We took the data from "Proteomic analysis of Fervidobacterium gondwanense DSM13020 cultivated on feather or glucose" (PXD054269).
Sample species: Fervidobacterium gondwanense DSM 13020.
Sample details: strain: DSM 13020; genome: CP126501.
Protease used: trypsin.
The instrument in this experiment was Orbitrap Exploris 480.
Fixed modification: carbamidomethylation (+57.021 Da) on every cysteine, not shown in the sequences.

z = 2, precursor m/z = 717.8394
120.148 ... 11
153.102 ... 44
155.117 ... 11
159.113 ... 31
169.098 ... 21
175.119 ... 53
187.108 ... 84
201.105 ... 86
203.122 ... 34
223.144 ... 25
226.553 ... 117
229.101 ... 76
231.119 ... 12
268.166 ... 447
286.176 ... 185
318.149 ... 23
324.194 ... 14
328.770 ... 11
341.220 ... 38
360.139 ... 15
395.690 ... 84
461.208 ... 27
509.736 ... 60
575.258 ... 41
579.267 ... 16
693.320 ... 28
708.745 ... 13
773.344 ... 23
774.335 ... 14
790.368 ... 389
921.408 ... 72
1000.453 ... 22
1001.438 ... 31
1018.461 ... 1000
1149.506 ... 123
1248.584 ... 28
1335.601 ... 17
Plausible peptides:
* VSVMPMPNSSTER - 99%
Theoretical neutral mass: 1433.6643 Da
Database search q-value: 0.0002
Protein: Carbohydrate ABC transporter substrate-binding protein, CUT1 family (SAMN02745226_00049, A0A1M7RR52)
Residues: 53-65
Neutral mass: 1433.664 Da
Stretches of unproven order: S9-E12
Identified fragments: 159.113 a2, 169.098 b2-H2O, 175.119 y1, 187.108 b2, 201.105 internal MP-CO, 203.122 internal VM-CO, 229.101 internal MP, 231.119 internal VM, 268.166 b3-H2O, 286.176 b3, 318.149 internal SVM, 360.139 internal MPM, 395.690 y7^2, 461.208 y8^2, 509.736 y9^2, 575.258 y10^2, 579.267 y5, 693.320 y6, 773.344 y7-NH3, 790.368 y7, 921.408 y8, 1000.453 y9-H2O, 1001.438 y9-NH3, 1018.461 y9, 1149.506 y10, 1248.584 y11, 1335.601 y12